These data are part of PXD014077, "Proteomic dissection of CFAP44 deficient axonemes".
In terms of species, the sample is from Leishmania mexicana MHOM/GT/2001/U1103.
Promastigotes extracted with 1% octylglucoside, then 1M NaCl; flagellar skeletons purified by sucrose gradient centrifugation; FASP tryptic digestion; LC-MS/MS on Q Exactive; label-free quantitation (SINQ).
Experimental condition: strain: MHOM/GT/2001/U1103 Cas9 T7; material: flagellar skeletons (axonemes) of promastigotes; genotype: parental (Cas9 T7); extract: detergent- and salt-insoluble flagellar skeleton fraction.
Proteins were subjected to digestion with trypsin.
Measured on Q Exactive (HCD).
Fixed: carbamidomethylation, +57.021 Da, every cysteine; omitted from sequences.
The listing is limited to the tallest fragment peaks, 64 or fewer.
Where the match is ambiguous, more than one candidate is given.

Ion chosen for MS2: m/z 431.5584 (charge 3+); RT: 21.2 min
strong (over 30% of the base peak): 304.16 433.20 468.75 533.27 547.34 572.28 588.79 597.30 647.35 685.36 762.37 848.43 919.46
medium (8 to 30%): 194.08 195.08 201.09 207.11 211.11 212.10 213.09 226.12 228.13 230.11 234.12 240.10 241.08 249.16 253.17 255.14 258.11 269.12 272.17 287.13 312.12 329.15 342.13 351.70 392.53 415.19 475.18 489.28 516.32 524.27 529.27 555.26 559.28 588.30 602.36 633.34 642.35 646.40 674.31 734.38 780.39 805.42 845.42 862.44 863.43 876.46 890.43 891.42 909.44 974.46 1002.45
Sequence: VQEAYIREER, probability 0.99
Mods: none; Formula: C55H89N17O19; Share of listed intensity explained: 52%; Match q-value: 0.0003; Precursor neutral mass: 1291.653 Da
Peak assignments: 304.16 (y(2)+) | 433.20 (y(3)+) | 351.70 (y(5)++) | 468.75 (y(7)++) | 533.27 (y(8)++) | 597.30 (y(9)++) | 228.13 (b(2)+) | 287.13 (y(2)-NH3+) | 415.19 (y(3)-H2O+) | 572.28 (y(4)-NH3+) | 685.36 (y(5)-NH3+) | 848.43 (y(6)-NH3+) | 919.46 (y(7)-NH3+) | 524.27 (y(8)-H2O++) | 588.79 (y(9)-NH3++) | 211.11 (b(2)-NH3+) | 201.09 (int. EA) | 230.11 (int. QE-CO) | 240.10 (int. QE-H2O) | 258.11 (int. QE) | 329.15 (int. QEA)